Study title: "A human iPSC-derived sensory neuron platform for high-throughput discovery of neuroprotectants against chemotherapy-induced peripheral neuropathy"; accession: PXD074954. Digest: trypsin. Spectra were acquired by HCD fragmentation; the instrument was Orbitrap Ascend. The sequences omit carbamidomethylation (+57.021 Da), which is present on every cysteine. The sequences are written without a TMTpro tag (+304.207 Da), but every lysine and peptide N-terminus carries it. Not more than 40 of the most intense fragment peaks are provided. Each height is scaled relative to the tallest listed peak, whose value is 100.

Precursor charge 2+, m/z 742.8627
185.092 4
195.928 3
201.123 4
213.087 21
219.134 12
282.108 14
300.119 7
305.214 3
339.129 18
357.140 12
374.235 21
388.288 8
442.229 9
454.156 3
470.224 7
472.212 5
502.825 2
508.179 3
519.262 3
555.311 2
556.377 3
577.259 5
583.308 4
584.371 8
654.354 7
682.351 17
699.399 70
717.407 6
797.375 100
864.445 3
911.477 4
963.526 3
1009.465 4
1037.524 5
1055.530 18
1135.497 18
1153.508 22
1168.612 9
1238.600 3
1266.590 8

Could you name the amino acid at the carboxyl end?
Serine, written S.

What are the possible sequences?
S[Phospho]PLDPDSGLLS
Confidence in the match: 99%
Other possibilities: none in contention

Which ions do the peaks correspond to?
b4 at 797.38, b4-H3PO4 at 699.40, b8 at 1153.51, internal DP at 213.09, b8-H3PO4 at 1055.53, b8-H2O at 1135.50, b3 at 682.35, internal PDS-H2O at 282.11, internal PDSG at 357.14, y2 at 219.13, b9-H3PO4 at 1168.61, b3-H3PO4 at 584.37, b9 at 1266.59, internal PDSGL at 470.22, internal PDS at 300.12, a3 at 654.35, b1 at 472.21, b6-H3PO4 at 911.48, y2-H2O at 201.12, internal PDSGLL at 583.31, internal DP-CO at 185.09, a9 at 1238.60, whole tag at 305.21